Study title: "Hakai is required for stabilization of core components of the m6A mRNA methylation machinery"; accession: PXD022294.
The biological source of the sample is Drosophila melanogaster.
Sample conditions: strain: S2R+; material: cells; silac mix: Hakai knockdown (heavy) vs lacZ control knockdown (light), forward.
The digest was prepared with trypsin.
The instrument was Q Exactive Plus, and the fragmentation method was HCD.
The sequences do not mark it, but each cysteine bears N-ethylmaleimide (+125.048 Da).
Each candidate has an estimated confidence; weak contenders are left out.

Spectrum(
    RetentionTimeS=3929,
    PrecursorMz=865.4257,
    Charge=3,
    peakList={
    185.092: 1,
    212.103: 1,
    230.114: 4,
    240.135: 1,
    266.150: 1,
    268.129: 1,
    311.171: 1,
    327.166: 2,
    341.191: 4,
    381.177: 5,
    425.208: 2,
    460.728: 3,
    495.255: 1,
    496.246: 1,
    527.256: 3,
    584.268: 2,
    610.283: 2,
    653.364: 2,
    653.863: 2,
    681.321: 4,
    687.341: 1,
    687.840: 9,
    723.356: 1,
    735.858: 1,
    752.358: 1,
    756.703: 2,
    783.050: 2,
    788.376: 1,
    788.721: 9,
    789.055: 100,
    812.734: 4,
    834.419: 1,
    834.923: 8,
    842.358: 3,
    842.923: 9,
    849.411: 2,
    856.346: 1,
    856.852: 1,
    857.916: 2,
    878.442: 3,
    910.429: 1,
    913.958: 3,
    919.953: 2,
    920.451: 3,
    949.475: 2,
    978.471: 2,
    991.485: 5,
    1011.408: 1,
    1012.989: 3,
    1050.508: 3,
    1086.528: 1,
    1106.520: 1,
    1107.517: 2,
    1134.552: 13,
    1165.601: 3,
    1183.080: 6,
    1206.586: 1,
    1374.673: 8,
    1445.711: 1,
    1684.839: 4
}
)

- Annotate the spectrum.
  789.055 (y25+++), 1134.552 (y24++), 842.923 (y17++), 687.840 (y13++), 1374.673 (y13+), 1183.080 (y25++), 381.177 (internal PPAD), 1684.839 (y17+), 812.734 (y26+++), 341.191 (y3+), 230.114 (b3+), 913.958 (y19++), 878.442 (y18++), 527.256 (y5+), 1050.508 (y22++), 842.358 (y8+), 1107.517 (y10+), 327.166 (b4+), 610.283 (b7+), 949.475 (y20++), 978.471 (y9+), 910.429 (b11+), 311.171 (internal AAAP), 266.150 (internal APP), 723.356 (y14++), 240.135 (internal AAP), 1206.586 (y11+), 1445.711 (y14+), 495.255 (b6+), 212.103 (b3-H2O+)

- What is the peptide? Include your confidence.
  SAAPPADSAAAPAAAPAVEK(+8.01)AEDADGEK(+8.01) - 0.99